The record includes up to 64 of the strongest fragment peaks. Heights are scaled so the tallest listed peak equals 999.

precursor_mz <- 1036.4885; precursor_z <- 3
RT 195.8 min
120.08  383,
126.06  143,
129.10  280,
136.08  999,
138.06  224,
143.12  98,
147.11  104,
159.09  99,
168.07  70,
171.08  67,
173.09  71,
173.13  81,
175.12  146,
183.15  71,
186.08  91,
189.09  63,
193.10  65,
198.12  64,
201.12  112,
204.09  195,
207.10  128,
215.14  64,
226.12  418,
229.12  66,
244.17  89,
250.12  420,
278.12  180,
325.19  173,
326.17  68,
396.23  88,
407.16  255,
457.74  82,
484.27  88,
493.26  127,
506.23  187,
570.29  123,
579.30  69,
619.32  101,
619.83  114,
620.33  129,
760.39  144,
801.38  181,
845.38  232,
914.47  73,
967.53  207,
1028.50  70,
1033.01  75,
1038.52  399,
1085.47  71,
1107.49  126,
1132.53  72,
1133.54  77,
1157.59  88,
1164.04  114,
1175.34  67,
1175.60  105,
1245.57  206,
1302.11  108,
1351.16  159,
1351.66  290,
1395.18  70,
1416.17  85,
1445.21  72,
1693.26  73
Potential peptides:
1) (cam)-GYEVLYLTEAVDEYC(cam)LSSLPEYDGHK | outside chance
Measured neutral mass: 3106.444 Da
Fragment ions:
120.08  383 = unassigned,
126.06  143 = unassigned,
129.10  280 = y1-H2O,
136.08  999 = Imm-Y,
138.06  224 = unassigned,
143.12  98 = unassigned,
147.11  104 = y1,
159.09  99 = unassigned,
168.07  70 = unassigned,
171.08  67 = unassigned,
173.09  71 = unassigned,
173.13  81 = unassigned,
175.12  146 = unassigned,
183.15  71 = unassigned,
186.08  91 = unassigned,
189.09  63 = unassigned,
193.10  65 = unassigned,
198.12  64 = unassigned,
201.12  112 = unassigned,
204.09  195 = unassigned,
207.10  128 = unassigned,
215.14  64 = unassigned,
226.12  418 = unassigned,
229.12  66 = unassigned,
244.17  89 = unassigned,
250.12  420 = a2,
278.12  180 = b2,
325.19  173 = unassigned,
326.17  68 = unassigned,
396.23  88 = unassigned,
407.16  255 = b3,
457.74  82 = unassigned,
484.27  88 = unassigned,
493.26  127 = unassigned,
506.23  187 = b4,
570.29  123 = unassigned,
579.30  69 = unassigned,
619.32  101 = b5,
619.83  114 = unassigned,
620.33  129 = unassigned,
760.39  144 = unassigned,
801.38  181 = unassigned,
845.38  232 = y7,
914.47  73 = unassigned,
967.53  207 = unassigned,
1028.50  70 = unassigned,
1033.01  75 = unassigned,
1038.52  399 = unassigned,
1085.47  71 = unassigned,
1107.49  126 = unassigned,
1132.53  72 = y10,
1133.54  77 = y10 13C,
1157.59  88 = unassigned,
1164.04  114 = unassigned,
1175.34  67 = unassigned,
1175.60  105 = unassigned,
1245.57  206 = unassigned,
1302.11  108 = unassigned,
1351.16  159 = unassigned,
1351.66  290 = unassigned,
1395.18  70 = unassigned,
1416.17  85 = unassigned,
1445.21  72 = unassigned,
1693.26  73 = unassigned

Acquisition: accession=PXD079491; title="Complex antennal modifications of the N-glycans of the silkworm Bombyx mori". Sample source (organism): Bombyx mori. Silkworm proteins, HILIC-enriched and trypsin-digested in solution (or gel bands in-gel digested), run on an Ultimate 3000 nano-HPLC with PepMap precolumn and a Q Exactive HF by LC-MS/MS. The sample: extract: HILIC glycopeptide enrichment, trypsin in-solution digest. Proteins were subjected to digestion with trypsin. For these measurements the instrument was Q Exactive HF and fragmentation was done by HCD.